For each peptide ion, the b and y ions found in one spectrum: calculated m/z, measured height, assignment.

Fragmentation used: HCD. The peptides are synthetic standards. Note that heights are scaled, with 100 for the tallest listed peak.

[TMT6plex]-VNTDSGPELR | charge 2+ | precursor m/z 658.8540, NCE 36
{175.119, 7}[y1] {288.203, 13}[y2] {329.239, 4}[b1] {443.282, 2}[b2] {544.329, 1}[b3] {571.320, 1}[y5]
{658.352, 15}[y6] {659.356, 100}[b4] {746.388, 2}[b5] {803.410, 5}[b6] {988.469, 4}[y9] {1029.505, 5}[b8]
{1142.589, 1}[b9]

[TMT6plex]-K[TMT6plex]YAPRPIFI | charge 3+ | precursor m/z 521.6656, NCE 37
{132.102, 17}[y1] {279.170, 41}[y2] {294.218, 28}[b1^2] {375.749, 28}[b2^2] {411.268, 100}[b3^2] {459.794, 7}[b4^2]
{489.307, 9}[y4] {537.845, 20}[b5^2] {586.371, 2}[b6^2] {587.428, 2}[b1] {642.913, 9}[b7^2] {645.408, 2}[y5]
{716.447, 11}[b8^2] {742.461, 30}[y6] {750.491, 2}[b2] {813.498, 11}[y7] {821.529, 4}[b3] {976.561, 20}[y8]

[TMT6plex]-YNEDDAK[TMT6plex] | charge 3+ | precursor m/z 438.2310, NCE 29
{281.674, 3}[y3^2] {376.276, 100}[y1] {447.313, 77}[y2] {507.276, 83}[b2] {562.340, 57}[y3] {636.319, 10}[b3]
{677.367, 30}[y4] {751.346, 5}[b4]

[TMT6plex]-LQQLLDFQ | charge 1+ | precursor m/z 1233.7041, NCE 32
{147.076, 2}[y1] {294.145, 2}[y2] {343.254, 29}[b1] {471.313, 43}[b2] {522.256, 2}[y4] {599.371, 71}[b3]
{712.456, 65}[b4] {825.540, 35}[b5] {940.567, 100}[b6] {1087.635, 22}[b7]

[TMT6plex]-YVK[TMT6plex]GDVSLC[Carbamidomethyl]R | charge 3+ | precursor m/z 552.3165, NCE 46
{175.119, 50}[y1] {335.150, 10}[y2] {393.234, 39}[b1] {425.284, 6}[b3^2] {448.234, 6}[y3] {453.794, 5}[b4^2]
{492.302, 17}[b2] {511.308, 100}[b5^2] {535.266, 13}[y4] {560.842, 14}[b6^2] {604.358, 13}[b7^2] {631.858, 4}[y9^2]
{634.334, 60}[y5] {806.383, 14}[y7] {1021.608, 3}[b5] {1163.640, 2}[y8]

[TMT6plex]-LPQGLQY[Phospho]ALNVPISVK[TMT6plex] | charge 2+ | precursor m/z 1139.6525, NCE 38
{343.254, 55}[b1] {376.276, 42}[y1] {440.307, 4}[b2] {475.344, 14}[y2] {562.376, 36}[y3] {568.366, 11}[b3]
{625.387, 10}[b4] {675.460, 3}[y4] {738.471, 12}[b5] {772.513, 100}[y5] {866.530, 10}[b6] {871.581, 12}[y6]
{968.529, 4}[y15^2] {985.624, 11}[y7] {1098.708, 6}[y8] {1109.559, 6}[b7] {1169.745, 6}[y9] {1180.596, 6}[b8]
{1293.681, 4}[b9] {1407.724, 10}[b10] {1412.775, 2}[y10] {1506.792, 8}[b11] {1936.051, 2}[y15]

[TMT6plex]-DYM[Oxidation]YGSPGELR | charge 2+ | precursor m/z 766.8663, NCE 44
{175.119, 67}[y1] {288.203, 64}[y2] {345.197, 100}[b1] {417.246, 2}[y3] {474.267, 3}[y4] {508.260, 30}[b2]
{571.320, 24}[y5] {655.296, 4}[b3] {658.352, 3}[y6] {715.373, 5}[y7] {878.437, 5}[y8]

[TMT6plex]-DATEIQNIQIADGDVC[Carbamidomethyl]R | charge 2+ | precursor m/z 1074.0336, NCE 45
{175.119, 100}[y1] {335.150, 10}[y2] {345.197, 65}[b1] {416.234, 33}[b2] {434.218, 50}[y3] {517.282, 32}[b3]
{549.245, 2}[y4] {606.266, 37}[y5] {646.325, 71}[b4] {721.293, 2}[y6] {759.409, 21}[b5] {792.331, 3}[y7]
{887.467, 12}[b6] {905.415, 2}[y8] {1001.510, 10}[b7] {1114.594, 1}[b8]

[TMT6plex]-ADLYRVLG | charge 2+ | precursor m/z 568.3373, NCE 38
{189.123, 22}[y2] {288.192, 3}[y3] {301.207, 13}[b1] {416.234, 93}[b2] {424.745, 100}[b5^2] {444.293, 6}[y4]
{474.279, 24}[b6^2] {529.318, 86}[b3] {530.821, 25}[b7^2] {607.356, 9}[y5] {692.382, 30}[b4] {720.440, 79}[y6]
{835.467, 20}[y7]